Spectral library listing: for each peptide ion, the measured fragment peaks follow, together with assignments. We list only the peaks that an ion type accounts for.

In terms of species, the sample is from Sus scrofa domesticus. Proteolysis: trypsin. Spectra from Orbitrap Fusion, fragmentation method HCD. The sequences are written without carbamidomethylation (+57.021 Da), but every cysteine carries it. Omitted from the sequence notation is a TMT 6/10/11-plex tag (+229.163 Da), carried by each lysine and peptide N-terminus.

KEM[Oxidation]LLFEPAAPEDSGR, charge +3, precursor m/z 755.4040
120.081	9	immonium F
158.092	10	y1-NH3
175.119	32	y1
230.170	65	intact tag
240.134	13	int(PAA)
319.172	62	y3
330.651	8	y6++
342.129	8	int(PED)
358.739	29	b2++
432.257	27	b3++
434.199	17	y4
450.213	8	y9++
488.800	18	b4++
545.341	16	b5++
587.426	8	b1
618.874	16	b6++
660.294	53	y6
683.395	22	b7++
731.332	26	y7
731.919	9	b8++
802.365	15	y8
899.421	100	y9
912.593	6	b4-CH4SO
1025.673	11	b5-CH4SO
1028.463	17	y10
1175.530	11	y11
1301.787	9	b7-CH4SO
Certainty: firm, 99%

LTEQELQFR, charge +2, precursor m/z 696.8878
101.071	7	immonium Q
102.055	7	immonium E
112.087	3	immonium R-NH3
120.080	10	immonium F
158.092	15	y1-NH3
175.118	42	y1
230.170	100	intact tag
305.160	19	y2-NH3
315.259	23	a1
322.187	9	y2
343.253	33	b1
444.301	10	b2
450.243	6	y3
563.328	25	y4
573.344	23	b3
688.379	8	parent-NH3++
692.372	5	y5
701.402	23	b4
820.430	23	y6
830.443	55	b5
943.527	19	b6
949.469	9	y7
1050.517	30	y8
1071.584	10	b7
Certainty: firm, 99%

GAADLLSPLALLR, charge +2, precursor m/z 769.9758
158.092	8	y1-NH3
175.118	47	y1
230.170	100	intact tag
271.176	9	y2-NH3
287.192	8	b1
330.233	9	a2
358.228	11	b2
429.265	10	b3
544.291	56	b4
657.374	32	b5
682.459	9	y6
760.972	7	parent-H2O++
839.478	19	b7-H2O
857.491	33	b7
882.578	8	y8
883.576	8	y8 M+1
995.659	39	y9
1138.661	7	b10
1181.716	8	y11
Certainty: firm, 99%